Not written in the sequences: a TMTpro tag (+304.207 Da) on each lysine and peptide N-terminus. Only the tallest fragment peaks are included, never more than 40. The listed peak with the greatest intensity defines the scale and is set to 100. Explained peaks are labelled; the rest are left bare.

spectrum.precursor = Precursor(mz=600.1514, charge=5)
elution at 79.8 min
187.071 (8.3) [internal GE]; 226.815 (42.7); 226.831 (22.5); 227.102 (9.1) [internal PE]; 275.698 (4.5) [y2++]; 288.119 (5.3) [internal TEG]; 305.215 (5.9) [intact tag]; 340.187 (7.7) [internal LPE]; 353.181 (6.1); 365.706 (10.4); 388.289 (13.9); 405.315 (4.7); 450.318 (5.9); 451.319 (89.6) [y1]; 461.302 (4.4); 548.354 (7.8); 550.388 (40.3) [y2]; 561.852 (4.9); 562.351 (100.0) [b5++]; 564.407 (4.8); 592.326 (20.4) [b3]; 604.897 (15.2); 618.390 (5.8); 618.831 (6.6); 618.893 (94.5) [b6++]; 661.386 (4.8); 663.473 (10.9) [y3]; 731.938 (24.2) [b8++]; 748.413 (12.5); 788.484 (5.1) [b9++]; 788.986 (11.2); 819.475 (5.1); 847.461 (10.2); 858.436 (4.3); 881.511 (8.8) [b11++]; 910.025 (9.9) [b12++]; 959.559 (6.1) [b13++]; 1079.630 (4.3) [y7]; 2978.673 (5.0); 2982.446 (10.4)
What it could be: {"ATDVKLPELGEGVTEGELVK": 0.99}
Formula: C115[13C]21H229N25[15N]6O42
Error: -1.9 ppm
Cleavages seen: 11 of 19
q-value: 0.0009
Protein: Dihydrolipoamide acetyltransferase component of pyruvate dehydrogenase complex (pdhC, Q6MPR6)
Species: Bdellovibrio bacteriovorus

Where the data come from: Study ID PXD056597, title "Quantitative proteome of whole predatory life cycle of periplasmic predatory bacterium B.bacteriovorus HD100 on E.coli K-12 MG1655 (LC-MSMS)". The sample originates from Bdellovibrio bacteriovorus HD100. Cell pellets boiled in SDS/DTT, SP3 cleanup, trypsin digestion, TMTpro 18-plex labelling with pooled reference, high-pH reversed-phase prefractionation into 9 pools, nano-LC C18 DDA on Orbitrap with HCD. Digestion protease: trypsin. Mass spectrometer used: Orbitrap Fusion Lumos.